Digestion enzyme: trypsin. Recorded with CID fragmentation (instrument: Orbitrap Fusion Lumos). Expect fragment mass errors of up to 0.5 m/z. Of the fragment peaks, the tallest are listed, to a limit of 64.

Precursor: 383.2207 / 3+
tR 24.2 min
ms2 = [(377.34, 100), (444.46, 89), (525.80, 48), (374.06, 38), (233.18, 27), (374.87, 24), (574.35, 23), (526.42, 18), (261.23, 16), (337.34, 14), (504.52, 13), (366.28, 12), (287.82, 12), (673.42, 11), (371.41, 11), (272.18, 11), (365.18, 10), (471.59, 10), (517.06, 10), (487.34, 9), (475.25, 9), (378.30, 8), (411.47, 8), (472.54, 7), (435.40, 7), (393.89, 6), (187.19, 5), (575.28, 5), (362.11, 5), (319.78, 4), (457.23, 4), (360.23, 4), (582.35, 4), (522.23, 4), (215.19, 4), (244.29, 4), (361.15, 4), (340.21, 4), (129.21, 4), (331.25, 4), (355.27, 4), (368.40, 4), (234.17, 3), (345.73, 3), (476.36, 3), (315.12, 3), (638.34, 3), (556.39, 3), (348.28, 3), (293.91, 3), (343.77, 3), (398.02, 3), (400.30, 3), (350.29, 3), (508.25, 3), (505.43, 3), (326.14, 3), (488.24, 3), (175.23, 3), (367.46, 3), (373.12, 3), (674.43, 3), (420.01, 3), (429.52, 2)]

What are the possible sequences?
PYTIVSSKPR
Match probability: 99%

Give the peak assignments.
y1 at 175.23 | a2 at 233.18 | b2 at 261.23 | y2 at 272.18 | y5++ or b5++ at 287.82 | y6++ at 337.34 | b3 at 362.11 | precursor-H2O+++ at 377.34 | y3 at 400.30 | y8++ at 444.46 | b4-H2O at 457.23 | b4 at 475.25 | b4 13C at 476.36 | y4 at 487.34 | y4 13C at 488.24 | y9-H2O++ at 517.06 | y9++ at 525.80 | y5 or b5 at 574.35 | y6 at 673.42 | y6 13C at 674.43

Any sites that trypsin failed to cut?
No.

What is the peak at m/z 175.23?
m/z 175.23 is labelled y1, which refers to the last residue (R), charge 1+.

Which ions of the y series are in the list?
y1, y2, y3, y4, y6, y8 and y9.

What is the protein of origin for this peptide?
NADH dehydrogenase [ubiquinone] 1 beta subcomplex subunit 6 (Ndufb6, Q3UIU2), residues 94 to 103.